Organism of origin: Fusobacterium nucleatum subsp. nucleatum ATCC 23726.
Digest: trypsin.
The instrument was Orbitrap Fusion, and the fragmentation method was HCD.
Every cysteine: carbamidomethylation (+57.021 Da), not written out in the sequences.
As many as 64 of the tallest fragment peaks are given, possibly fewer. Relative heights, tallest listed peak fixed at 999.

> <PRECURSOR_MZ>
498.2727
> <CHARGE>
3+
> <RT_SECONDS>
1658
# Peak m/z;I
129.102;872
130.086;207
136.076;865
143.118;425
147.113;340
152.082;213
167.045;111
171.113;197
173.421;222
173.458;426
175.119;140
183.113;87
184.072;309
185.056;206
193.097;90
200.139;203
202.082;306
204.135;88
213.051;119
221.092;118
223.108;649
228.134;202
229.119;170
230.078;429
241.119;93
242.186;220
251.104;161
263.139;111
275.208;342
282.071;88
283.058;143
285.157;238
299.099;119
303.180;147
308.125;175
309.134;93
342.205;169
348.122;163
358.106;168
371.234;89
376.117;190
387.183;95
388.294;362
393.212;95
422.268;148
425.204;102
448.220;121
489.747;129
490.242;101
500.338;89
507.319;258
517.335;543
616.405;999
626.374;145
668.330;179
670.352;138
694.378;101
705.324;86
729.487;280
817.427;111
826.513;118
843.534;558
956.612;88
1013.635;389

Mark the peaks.
129.102 -> y1-H2O, 130.086 -> y1-NH3, 136.076 -> imm Y, 143.118 -> internal-GL-CO, 147.113 -> y1, 171.113 -> internal-GL, 193.097 -> internal-YG-CO, 200.139 -> internal-LN-CO, 202.082 -> a2, 213.051 -> b2-NH3, 221.092 -> internal-YG, 223.108 -> internal-SY-CO, 228.134 -> internal-LN, 229.119 -> internal-VE, 230.078 -> b2, 242.186 -> internal-LK, 251.104 -> internal-SY, 275.208 -> y2, 285.157 -> internal-GLN, 299.099 -> b3-H2O, 308.125 -> internal-SYG, 342.205 -> internal-IVE, 388.294 -> y3, 422.268 -> y7++, 448.220 -> internal-YGLN, 507.319 -> y9++, 517.335 -> y4, 616.405 -> y5, 729.487 -> y6, 826.513 -> y7-NH3, 843.534 -> y7, 956.612 -> y8, 1013.635 -> y9

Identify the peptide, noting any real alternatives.
NDSYGLNIVELKK
How sure: 99%
Alternatives: none in contention

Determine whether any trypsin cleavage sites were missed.
Yes: after K12 (1 in all).